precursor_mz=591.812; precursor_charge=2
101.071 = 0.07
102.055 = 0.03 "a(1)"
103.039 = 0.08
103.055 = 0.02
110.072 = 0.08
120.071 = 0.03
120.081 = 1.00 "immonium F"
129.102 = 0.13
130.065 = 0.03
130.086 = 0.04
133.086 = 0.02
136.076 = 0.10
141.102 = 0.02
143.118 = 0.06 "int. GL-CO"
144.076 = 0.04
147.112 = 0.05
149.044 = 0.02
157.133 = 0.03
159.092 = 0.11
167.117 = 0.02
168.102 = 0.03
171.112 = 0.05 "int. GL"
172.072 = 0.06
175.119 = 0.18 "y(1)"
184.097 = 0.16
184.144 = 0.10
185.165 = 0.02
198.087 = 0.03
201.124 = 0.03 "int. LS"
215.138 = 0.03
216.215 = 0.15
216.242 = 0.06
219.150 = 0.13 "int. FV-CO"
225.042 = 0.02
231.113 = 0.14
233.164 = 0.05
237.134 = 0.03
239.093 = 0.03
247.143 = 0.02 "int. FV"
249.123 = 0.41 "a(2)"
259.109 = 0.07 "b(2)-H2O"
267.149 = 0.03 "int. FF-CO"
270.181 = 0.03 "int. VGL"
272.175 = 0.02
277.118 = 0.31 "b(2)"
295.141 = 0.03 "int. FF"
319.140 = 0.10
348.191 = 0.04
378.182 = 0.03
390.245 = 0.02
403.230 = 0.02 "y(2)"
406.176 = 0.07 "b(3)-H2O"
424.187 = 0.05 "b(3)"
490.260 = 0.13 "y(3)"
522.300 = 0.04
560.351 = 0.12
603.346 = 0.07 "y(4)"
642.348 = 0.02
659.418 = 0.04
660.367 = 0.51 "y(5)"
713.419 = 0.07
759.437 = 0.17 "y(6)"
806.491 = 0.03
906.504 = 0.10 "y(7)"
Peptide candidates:
  EFFVGLSK(succ)R (prob. 99%)
Formula: C55H83N13O16
Calculated monoisotopic mass: 1181.6081 Da
Matched intensity: 60%
Cleavages seen: 7 of 8
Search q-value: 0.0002
From protein: N(G),N(G)-dimethylarginine dimethylaminohydrolase 1 (Ddah1, Q9CWS0)
Location: 137-145
Protein's organism: Mus musculus
Neutral mass: 1181.609 Da

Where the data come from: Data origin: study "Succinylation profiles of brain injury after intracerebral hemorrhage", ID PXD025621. The sample derives from Mus musculus. The protease here was trypsin. Instrument: Q Exactive HF; fragmentation: HCD.